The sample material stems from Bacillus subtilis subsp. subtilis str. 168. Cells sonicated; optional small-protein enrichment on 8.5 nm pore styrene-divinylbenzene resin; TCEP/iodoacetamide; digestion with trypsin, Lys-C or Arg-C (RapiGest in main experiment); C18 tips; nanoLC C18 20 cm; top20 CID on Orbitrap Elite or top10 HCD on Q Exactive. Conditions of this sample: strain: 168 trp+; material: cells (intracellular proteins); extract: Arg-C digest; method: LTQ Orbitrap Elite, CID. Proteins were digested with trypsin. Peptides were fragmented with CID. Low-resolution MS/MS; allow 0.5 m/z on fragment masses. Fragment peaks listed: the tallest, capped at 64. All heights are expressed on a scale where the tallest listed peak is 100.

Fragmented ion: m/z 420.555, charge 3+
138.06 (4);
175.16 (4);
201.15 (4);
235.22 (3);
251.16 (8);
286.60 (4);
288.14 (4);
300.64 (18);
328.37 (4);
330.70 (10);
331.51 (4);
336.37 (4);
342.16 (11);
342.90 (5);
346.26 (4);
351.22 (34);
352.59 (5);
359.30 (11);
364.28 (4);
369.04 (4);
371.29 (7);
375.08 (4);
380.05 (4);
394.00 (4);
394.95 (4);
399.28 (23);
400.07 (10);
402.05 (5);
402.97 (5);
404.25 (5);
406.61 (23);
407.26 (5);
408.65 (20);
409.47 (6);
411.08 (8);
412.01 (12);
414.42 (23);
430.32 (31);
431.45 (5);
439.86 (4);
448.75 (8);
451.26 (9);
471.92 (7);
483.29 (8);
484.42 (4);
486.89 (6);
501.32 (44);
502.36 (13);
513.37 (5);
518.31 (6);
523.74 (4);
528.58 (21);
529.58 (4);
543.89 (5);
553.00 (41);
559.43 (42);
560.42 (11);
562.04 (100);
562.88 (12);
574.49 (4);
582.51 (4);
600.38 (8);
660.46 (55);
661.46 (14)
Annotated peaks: y1 (175.16); b2 (235.22); b5(2+) (300.64); y6(2+) (330.70); b3-H2O (346.26); b6(2+) (351.22); y3 (359.30); b3 (364.28); y4 (430.32); y4 13C (431.45); b8(2+) (451.26); b4-H2O (483.29); b9(2+) (486.89); b4 (501.32); b4 13C (502.36); y9(2+) (513.37); y10-H2O(2+) (553.00); y5 (559.43); y5 13C (560.42); y10(2+) (562.04); b5 (600.38); y6 (660.46); y6 13C (661.46)
ID: HPQ(deam)HVTEAALR
Posterior probability: 99%
Mods: deamidation on Q3 | Monoisotopic mass: 1258.6418 Da | Bond coverage: 10 of 10 | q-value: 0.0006 | Protein match: Transaldolase (tal, P19669) | Precursor neutral mass: 1258.643 Da | Stretches of unproven order: none